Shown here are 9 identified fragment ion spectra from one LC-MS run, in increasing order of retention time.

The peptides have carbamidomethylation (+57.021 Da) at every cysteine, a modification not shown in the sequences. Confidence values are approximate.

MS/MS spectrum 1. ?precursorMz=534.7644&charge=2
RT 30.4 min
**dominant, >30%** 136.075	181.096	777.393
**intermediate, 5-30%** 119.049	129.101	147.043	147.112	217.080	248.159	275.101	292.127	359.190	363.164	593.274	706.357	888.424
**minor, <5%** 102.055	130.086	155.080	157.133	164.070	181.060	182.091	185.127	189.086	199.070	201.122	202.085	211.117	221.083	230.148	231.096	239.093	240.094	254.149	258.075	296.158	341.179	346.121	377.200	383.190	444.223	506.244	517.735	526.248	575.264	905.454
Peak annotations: y1 +K = 147.112; y2 +T = 248.159; y3 +E = 377.200; y4 +E = 506.244; y5 +S = 593.274; y6 +L = 706.357; y7 +A = 777.393; y8 +Q = 905.454; b2 +YQ = 292.127; b3 +A = 363.164; y1-H2O = 129.101; y1-NH3 = 130.086; y2-H2O = 230.148; y3-H2O = 359.190; y5-H2O = 575.264; y8-NH3 = 888.424; y8-H2O²⁺ = 444.223; b2-NH3 = 275.101; precursor-NH3²⁺ = 526.248; internal-AL-CO = 157.133; internal-AL = 185.127; internal-SE-CO = 189.086; internal-SE-H2O = 199.070; internal-LS = 201.122; internal-SE = 217.080; internal-ET = 231.096; internal-SEE = 346.121; imm(E) = 102.055; imm(Y) = 136.075
Peptide: YQALSEETK
Probability correct: 99%
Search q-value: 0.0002

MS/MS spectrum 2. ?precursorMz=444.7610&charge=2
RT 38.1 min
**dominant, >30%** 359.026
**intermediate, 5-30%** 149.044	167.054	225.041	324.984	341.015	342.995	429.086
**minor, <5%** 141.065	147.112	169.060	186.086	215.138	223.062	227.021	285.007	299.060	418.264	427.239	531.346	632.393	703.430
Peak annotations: y1 +K = 147.112; y4 +TGL = 418.264; y5 +I = 531.346; y6 +T = 632.393; y7 +A = 703.430; b2 +AN = 186.086; b2-NH3 = 169.060
Peptide: ANATITGLK
Probability correct: 90%
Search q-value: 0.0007

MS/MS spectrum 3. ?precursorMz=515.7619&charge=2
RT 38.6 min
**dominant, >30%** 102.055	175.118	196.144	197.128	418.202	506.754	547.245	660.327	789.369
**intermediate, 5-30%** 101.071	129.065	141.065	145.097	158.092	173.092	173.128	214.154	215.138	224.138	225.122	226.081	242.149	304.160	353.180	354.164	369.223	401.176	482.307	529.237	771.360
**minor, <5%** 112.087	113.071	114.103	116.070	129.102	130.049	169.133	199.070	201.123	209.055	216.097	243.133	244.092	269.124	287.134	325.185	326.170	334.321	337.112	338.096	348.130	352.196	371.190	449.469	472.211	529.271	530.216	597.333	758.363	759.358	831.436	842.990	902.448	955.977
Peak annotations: y1 +R = 175.118; y2 +E = 304.160; y3 +N = 418.202; y4 +E = 547.245; y5 +L = 660.327; y6 +E = 789.369; y7 +L = 902.448; b2 +QL = 242.149; b3 +E = 371.190; y1-NH3 = 158.092; y2-NH3 = 287.134; y3-NH3 = 401.176; y4-H2O = 529.237; y4-NH3 = 530.216; y6-H2O = 771.360; b2-H2O = 224.138; b2-NH3 = 225.122; b3-H2O = 353.180; b3-NH3 = 354.164; a1 = 101.071; a2 = 214.154; precursor-H2O²⁺ = 506.754; internal-LE-CO = 215.138; internal-EN-CO = 216.097; internal-EN-H2O = 226.081; internal-LE = 243.133; internal-EN = 244.092; imm(E) = 102.055; imm(R-NH3) = 112.087
Peptide: QLELENER
Probability correct: 99%
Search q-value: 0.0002

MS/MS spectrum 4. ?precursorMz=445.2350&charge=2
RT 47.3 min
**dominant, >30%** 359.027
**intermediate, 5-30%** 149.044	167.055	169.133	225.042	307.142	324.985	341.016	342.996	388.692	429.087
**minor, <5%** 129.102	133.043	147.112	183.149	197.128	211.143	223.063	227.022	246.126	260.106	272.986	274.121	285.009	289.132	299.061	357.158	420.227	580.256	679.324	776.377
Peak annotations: y1 +K = 147.112; y2 +C = 307.142; y3 +I = 420.227; y4 +C = 580.256; y5 +V = 679.324; y6 +P = 776.377; y6²⁺ = 388.692; b2 +LP = 211.143; y1-H2O = 129.102; y2-H2O = 289.132; a2 = 183.149; imm(C(cam)) = 133.043
Peptide: LPVCICK
Probability correct: 90%
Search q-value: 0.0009

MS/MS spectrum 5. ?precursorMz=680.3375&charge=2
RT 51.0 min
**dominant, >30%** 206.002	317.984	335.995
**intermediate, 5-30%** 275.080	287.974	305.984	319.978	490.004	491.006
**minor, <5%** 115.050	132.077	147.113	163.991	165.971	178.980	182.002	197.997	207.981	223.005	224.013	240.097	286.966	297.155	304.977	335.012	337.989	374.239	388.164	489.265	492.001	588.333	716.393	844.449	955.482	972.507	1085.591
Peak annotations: y1 +K = 147.113; y3 +NL = 374.239; y4 +D = 489.265; y5 +V = 588.333; y6 +Q = 716.393; y7 +Q = 844.449; y8 +Q = 972.507; y9 +L = 1085.591; b2 +NC = 275.080; b3 +L = 388.164; y8-NH3 = 955.482
Peptide: NCLQQQVDNLK
Probability correct: 90%
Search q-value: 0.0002

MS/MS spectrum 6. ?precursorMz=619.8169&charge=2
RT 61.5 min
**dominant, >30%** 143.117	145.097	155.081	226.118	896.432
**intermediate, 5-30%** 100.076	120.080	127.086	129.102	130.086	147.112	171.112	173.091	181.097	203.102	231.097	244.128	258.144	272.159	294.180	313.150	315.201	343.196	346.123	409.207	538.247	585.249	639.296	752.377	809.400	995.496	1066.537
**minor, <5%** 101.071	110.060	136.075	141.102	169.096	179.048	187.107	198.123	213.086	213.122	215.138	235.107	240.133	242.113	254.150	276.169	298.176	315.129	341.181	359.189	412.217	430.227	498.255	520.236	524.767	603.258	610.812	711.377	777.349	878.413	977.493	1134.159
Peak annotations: y1 +K = 147.112; y2 +F = 294.180; y3 +D = 409.207; y4 +E = 538.247; y5 +T = 639.296; y6 +L = 752.377; y7 +G = 809.400; y8 +S = 896.432; y9 +V = 995.496; y9²⁺ = 498.255; y10 +A = 1066.537; b2 +AT = 173.091; b3 +A = 244.128; b4 +V = 343.196; b5 +S = 430.227; y1-H2O = 129.102; y1-NH3 = 130.086; y2-H2O = 276.169; y4-H2O = 520.236; y9-H2O = 977.493; y10-H2O²⁺ = 524.767; b2-H2O = 155.081; b3-H2O = 226.118; b5-H2O = 412.217; a2 = 145.097; a4 = 315.201; precursor-H2O²⁺ = 610.812; internal-AV-CO = 143.117; internal-VS-H2O = 169.096; internal-AV = 171.112; internal-VS = 187.107; internal-TE-CO = 203.102; internal-TE-H2O = 213.086; internal-LT = 215.138; internal-TE = 231.097; internal-AVS-H2O = 240.133; internal-TAV-H2O = 254.150; internal-AVS = 258.144; internal-TAV = 272.159; internal-TED = 346.123; internal-TAVS = 359.189; imm(F) = 120.080
Peptide: ATAVSGLTEDFK
Probability correct: 99%
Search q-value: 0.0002

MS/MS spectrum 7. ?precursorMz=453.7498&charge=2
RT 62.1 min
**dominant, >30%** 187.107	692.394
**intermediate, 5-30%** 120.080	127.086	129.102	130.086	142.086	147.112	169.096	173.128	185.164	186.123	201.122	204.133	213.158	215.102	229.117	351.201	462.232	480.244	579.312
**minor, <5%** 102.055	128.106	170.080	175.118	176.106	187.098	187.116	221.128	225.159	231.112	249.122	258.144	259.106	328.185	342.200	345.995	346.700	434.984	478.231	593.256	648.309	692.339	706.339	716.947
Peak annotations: y1 +K = 147.112; y2 +G = 204.133; y3 +F = 351.201; y4 +E = 480.244; y5 +V = 579.312; y6 +I = 692.394; y6²⁺ = 346.700; b2 +DV = 215.102; b3 +I = 328.185; y1-H2O = 129.102; y1-NH3 = 130.086; y2-H2O = 186.123; y4-H2O = 462.232; a2 = 187.107; internal-VI-CO = 185.164; internal-VE-CO = 201.122; internal-VI = 213.158; internal-VE = 229.117; internal-IVE = 342.200; imm(E) = 102.055; imm(F) = 120.080
Peptide: DVIVEFGK
Probability correct: 99%
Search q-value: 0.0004

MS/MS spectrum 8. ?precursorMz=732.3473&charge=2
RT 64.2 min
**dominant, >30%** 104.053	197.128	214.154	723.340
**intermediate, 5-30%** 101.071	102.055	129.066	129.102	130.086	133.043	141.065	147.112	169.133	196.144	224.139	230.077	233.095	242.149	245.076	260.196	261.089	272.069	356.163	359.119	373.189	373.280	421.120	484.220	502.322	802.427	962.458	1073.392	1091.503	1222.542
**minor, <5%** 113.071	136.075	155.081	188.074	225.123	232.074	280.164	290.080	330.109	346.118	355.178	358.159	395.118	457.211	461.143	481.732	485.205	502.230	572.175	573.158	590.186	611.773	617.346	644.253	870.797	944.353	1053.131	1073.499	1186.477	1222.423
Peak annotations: y1 +K = 147.112; y2 +L = 260.196; y3 +L = 373.280; y4 +E = 502.322; y5 +D = 617.346; y7 +AN = 802.427; y8 +C = 962.458; y8²⁺ = 481.732; y9 +E = 1091.503; y10 +M = 1222.542; y10²⁺ = 611.773; b2 +QL = 242.149; b3 +M = 373.189; b4 +E = 502.230; y1-H2O = 129.102; y1-NH3 = 130.086; y9-H2O = 1073.499; b2-H2O = 224.139; b2-NH3 = 225.123; b3-H2O = 355.178; b3-NH3 = 356.163; b4-H2O = 484.220; b4-NH3 = 485.205; b5-H2O = 644.253; b8-H2O = 944.353; b9-H2O = 1073.392; b10-H2O = 1186.477; a1 = 101.071; a2 = 214.154; precursor-H2O²⁺ = 723.340; internal-ND = 230.077; internal-CA = 232.074; internal-ME-CO = 233.095; internal-DE = 245.076; internal-ME = 261.089; internal-EC-H2O = 272.069; internal-EC = 290.080; internal-CAN = 346.118; internal-DEL = 358.159; internal-NDE = 359.119; internal-MEC = 421.120; internal-CAND = 461.143; imm(E) = 102.055; imm(M) = 104.053; imm(C(cam)) = 133.043
Peptide: QLMECANDELLK
Probability correct: 99%
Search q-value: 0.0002

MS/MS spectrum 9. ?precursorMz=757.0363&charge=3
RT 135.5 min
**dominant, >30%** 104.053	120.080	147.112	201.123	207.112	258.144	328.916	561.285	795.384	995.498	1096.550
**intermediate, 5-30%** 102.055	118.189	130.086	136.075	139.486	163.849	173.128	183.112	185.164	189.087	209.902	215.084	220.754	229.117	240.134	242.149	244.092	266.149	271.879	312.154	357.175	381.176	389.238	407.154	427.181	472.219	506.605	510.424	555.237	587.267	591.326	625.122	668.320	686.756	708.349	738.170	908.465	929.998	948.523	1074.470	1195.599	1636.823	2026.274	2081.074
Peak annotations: y1 +K = 147.112; y3 +IE = 389.238; y5 +GD = 561.285; y6 +F = 708.349; y7 +S = 795.384; y8 +L = 908.465; y9 +S = 995.498; y10 +T = 1096.550; b9 = 1074.470; y1-NH3 = 130.086; y2-H2O = 258.144; b3-H2O = 312.154; b4-H2O = 427.181; b5-H2O = 555.237; b6-H2O = 668.320; a1 = 102.055; a2 = 189.087; internal-SL-CO = 173.128; internal-SL-H2O = 183.112; internal-SL = 201.123; internal-LD = 229.117; internal-QL = 242.149; internal-DQ = 244.092; internal-LDQ = 357.175; internal-SFGD = 407.154; imm(M) = 104.053; imm(F) = 120.080
Peptide: ESLDQLEQMVTSLSFGDIEK
Probability correct: 90%
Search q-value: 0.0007

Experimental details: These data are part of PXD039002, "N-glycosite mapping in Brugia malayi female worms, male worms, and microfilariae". Taxonomy: Brugia malayi. Experimental condition: material: whole worms; time: adult female; treatment: PNGase F deglycosylation in 18O water; extract: total tryptic peptides (no enrichment). Protease for the digest: trypsin. Acquired on Q Exactive with HCD.